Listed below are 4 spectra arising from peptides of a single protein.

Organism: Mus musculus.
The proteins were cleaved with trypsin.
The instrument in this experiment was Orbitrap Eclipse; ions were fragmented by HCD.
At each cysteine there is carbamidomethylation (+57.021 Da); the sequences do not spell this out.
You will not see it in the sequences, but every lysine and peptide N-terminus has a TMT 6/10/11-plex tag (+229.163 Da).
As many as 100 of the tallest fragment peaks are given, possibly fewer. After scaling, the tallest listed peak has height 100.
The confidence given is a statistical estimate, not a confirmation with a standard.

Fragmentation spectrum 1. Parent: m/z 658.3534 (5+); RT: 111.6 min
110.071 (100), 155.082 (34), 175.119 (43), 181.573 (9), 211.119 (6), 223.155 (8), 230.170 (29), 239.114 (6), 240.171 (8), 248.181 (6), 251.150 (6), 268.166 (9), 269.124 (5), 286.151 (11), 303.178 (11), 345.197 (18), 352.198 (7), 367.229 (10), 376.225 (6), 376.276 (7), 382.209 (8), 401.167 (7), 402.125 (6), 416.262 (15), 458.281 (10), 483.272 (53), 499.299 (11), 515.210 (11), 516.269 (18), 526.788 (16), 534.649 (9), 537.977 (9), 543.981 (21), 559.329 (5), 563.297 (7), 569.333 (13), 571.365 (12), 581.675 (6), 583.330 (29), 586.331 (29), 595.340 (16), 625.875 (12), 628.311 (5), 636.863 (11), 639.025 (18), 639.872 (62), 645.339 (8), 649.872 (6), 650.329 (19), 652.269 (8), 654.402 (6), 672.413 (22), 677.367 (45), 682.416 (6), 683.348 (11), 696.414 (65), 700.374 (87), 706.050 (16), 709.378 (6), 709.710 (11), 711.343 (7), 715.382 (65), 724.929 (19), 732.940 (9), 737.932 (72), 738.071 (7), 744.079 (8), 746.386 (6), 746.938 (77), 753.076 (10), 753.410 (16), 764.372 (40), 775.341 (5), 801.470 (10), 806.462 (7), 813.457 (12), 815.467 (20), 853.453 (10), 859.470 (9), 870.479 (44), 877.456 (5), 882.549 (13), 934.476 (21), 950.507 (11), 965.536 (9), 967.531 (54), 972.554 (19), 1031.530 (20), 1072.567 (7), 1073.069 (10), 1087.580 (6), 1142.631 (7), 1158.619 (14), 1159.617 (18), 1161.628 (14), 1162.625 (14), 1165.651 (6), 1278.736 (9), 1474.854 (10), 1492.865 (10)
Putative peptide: HLDRVDSILLTHIGDDNLPGINSM[Oxidation]LQR - secure, 99%
Identified fragments: 110.071 imm H | 155.082 int. PG | 175.119 y1 | 211.119 int. TH-CO | 230.170 cleaved tag | 239.114 int. TH | 251.150 b4 3+ | 268.166 int. LPG | 286.151 y2-NH3 | 303.178 y2 | 352.198 int. LTH | 367.229 b1 | 376.225 b4 2+ | 382.209 int. NLPG | 401.167 int. IGDD | 402.125 int. GDDN | 416.262 y3 | 483.272 b6 2+ | 499.299 y4-CH4SO | 516.269 y9 2+ | 526.788 b7 2+ | 543.981 b12 3+ | 563.297 y4 | 581.675 b13 3+ | 583.330 b8 2+ | 586.331 y5-CH4SO | 595.340 b3 | 639.025 b15 3+ | 639.872 b9 2+ | 650.329 y5 | 677.367 b16 3+ | 696.414 b10 2+ | 700.374 y6-CH4SO | 715.382 b17 3+ | 737.932 b11-H2O 2+ | 746.938 b11 2+ | 753.076 b18 3+ | 753.410 b18 3+ 13C | 764.372 y6 | 806.462 b12-H2O 2+ | 813.457 y7-CH4SO | 815.467 b12 2+ | 870.479 y8-CH4SO | 877.456 y7 | 934.476 y8 | 965.536 b6 | 967.531 y9-CH4SO | 1031.530 y9 | 1072.567 b17 2+ | 1073.069 b17 2+ 13C | 1165.651 b8 | 1278.736 b9 | 1474.854 b11-H2O | 1492.865 b11
Probable second peptide in the scan: DLLTPLMER, charge 2, m/z 658.87; its peaks: 458.281 b2 | 571.365 b3 | 645.339 y5 | 672.413 b4 | 746.386 y6 | 859.470 y7 | 882.549 b6 | 972.554 y8 | 1142.631 b8

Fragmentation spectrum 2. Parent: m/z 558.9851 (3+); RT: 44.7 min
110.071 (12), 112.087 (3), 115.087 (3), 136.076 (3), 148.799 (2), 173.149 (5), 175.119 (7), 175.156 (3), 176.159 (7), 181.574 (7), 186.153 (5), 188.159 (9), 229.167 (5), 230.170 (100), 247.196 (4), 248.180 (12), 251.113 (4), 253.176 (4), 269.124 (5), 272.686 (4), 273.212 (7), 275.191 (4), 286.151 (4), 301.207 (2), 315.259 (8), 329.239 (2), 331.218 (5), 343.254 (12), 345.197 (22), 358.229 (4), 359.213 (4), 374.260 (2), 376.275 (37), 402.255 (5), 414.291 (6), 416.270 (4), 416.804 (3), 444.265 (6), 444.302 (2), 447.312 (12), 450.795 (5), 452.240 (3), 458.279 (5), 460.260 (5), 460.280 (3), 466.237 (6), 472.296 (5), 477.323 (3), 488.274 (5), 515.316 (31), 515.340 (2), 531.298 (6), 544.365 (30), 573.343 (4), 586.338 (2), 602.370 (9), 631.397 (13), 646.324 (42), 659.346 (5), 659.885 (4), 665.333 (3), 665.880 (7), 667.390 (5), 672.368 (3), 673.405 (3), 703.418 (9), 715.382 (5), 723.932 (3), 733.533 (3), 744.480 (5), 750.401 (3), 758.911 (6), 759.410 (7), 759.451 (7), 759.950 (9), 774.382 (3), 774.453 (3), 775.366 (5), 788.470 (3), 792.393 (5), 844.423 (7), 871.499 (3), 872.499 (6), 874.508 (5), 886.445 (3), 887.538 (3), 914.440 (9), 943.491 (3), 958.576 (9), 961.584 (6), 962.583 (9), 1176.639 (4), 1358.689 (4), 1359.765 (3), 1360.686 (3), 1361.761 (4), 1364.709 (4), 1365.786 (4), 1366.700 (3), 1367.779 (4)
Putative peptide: DVSDERLSPAK - secure, 99%
Identified fragments: 112.087 imm R-NH3 | 230.170 cleaved tag | 272.686 y3 2+ | 345.197 b1 | 376.275 y1 | 416.270 a2 | 444.265 b2 | 447.312 y2 | 450.795 y6 2+ | 466.237 b6 2+ | 515.316 y7 2+ | 531.298 b3 | 544.365 y3 | 631.397 y4 | 646.324 b4 | 665.880 y10 2+ | 744.480 y5 | 775.366 b5 | 914.440 b6-NH3

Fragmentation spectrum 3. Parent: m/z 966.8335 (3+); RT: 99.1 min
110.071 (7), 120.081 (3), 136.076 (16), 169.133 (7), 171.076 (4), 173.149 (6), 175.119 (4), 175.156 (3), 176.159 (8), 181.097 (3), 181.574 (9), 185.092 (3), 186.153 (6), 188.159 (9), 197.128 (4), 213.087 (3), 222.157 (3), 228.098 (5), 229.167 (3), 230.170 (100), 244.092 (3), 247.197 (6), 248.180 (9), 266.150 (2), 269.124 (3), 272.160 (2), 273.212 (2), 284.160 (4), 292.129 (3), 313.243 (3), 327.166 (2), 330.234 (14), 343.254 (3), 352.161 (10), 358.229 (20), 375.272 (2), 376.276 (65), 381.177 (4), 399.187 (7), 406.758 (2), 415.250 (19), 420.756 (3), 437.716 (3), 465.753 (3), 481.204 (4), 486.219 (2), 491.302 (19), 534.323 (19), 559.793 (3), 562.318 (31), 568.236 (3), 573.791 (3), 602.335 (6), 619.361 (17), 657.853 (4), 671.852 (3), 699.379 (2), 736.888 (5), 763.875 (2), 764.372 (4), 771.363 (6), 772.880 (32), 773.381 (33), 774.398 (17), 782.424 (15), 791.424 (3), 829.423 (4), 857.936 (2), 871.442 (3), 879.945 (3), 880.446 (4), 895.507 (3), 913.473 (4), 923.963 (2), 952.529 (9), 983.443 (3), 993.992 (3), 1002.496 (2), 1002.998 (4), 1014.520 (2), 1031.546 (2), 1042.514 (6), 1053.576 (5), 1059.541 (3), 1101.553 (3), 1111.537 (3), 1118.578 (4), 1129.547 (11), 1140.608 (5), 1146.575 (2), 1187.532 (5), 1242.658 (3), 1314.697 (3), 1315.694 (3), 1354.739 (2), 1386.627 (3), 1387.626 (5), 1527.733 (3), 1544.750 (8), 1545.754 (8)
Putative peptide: QGFPDRESPVSDLTSTGLYQDK - secure, 99%
Identified fragments: 120.081 imm F | 136.076 imm Y | 169.133 int. PV-CO | 185.092 int. SP | 197.128 int. PV | 213.087 int. PD | 230.170 cleaved tag | 244.092 int. QD | 266.150 int. SPV-H2O | 272.160 int. TGL | 284.160 int. SPV | 292.129 int. YQ | 330.234 a1 | 358.229 b1 | 376.276 y1 | 399.187 int. PVSD | 415.250 b2 | 465.753 b6 2+ | 491.302 y2 | 534.323 a3 | 562.318 b3 | 573.791 b8 2+ | 602.335 y3-NH3 | 619.361 y3 | 671.852 b10 2+ | 763.875 b12-H2O 2+ | 764.372 b12-NH3 2+ | 772.880 b12 2+ | 773.381 b12 2+ 13C | 774.398 b5 | 782.424 y4 | 829.423 b13 2+ | 879.945 b14 2+ | 880.446 b14 2+ 13C | 895.507 y5 | 913.473 b6-NH3 | 952.529 y6 | 993.992 b17-NH3 2+ | 1002.496 b17 2+ | 1002.998 b17 2+ 13C | 1031.546 a7 | 1042.514 b7-NH3 | 1053.576 y7 | 1059.541 b7 | 1118.578 a8 | 1129.547 b8-NH3 | 1140.608 y8 | 1146.575 b8 | 1354.739 y10 | 1527.733 b12-NH3 | 1544.750 b12 | 1545.754 b12 13C

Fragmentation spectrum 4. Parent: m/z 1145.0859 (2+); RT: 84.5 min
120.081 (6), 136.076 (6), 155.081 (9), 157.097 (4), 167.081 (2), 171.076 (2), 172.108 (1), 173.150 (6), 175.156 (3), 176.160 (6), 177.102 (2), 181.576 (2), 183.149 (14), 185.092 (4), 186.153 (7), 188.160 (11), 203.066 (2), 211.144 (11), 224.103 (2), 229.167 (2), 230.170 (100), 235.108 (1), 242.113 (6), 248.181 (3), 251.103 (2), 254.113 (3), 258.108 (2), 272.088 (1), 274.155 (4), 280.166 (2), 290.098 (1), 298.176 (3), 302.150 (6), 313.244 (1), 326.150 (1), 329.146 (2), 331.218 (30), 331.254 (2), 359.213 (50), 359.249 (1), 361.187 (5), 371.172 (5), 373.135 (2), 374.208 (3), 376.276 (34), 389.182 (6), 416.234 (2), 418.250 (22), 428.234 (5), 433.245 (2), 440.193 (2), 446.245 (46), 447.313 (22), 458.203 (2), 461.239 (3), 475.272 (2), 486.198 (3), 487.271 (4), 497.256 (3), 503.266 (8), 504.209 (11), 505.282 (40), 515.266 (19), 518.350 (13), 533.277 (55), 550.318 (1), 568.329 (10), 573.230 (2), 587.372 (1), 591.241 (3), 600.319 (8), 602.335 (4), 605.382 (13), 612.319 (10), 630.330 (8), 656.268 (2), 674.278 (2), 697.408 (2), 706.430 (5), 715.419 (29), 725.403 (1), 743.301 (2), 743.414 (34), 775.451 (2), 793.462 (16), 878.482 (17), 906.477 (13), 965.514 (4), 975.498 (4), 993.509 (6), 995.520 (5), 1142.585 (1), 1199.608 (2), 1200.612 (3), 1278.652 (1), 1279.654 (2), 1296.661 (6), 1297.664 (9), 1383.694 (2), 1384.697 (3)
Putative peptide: ESSPLYSPGFSDSTSAAK - secure, 99%
Identified fragments: 120.081 imm F | 136.076 imm Y | 155.081 int. PG | 157.097 int. SP-CO | 167.081 int. SP-H2O | 183.149 int. PL-CO | 185.092 int. SP | 203.066 int. SD | 211.144 int. PL | 224.103 int. SPG-H2O | 230.170 cleaved tag | 235.108 int. FS | 242.113 int. SPG | 251.103 int. YS | 272.088 int. SDS-H2O | 280.166 int. SPL-H2O | 290.098 int. SDS | 298.176 int. SPL | 302.150 int. PGF | 331.218 a1 | 359.213 b1 | 359.249 y1-NH3 | 374.208 int. PLY | 376.276 y1 | 389.182 int. SPGF | 418.250 a2 | 428.234 b2-H2O | 446.245 b2 | 447.313 y2 | 461.239 int. SPLY | 504.209 int. PGFSD | 505.282 a3 | 515.266 b3-H2O | 518.350 y3 | 533.277 b3 | 587.372 y4-H2O | 591.241 int. PGFSDS | 602.335 a4 | 605.382 y4 | 612.319 b4-H2O | 630.330 b4 | 706.430 y5 | 715.419 a5 | 725.403 b5-H2O | 743.414 b5 | 775.451 y6-H2O | 793.462 y6 | 878.482 a6 | 906.477 b6 | 965.514 a7 | 975.498 b7-H2O | 993.509 b7 | 995.520 y8 | 1142.585 y9 | 1199.608 y10 | 1200.612 y10 13C | 1278.652 y11-H2O | 1279.654 y11-H2O 13C | 1296.661 y11 | 1383.694 y12

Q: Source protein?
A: Microtubule-associated protein 1B (Map1b, P14873).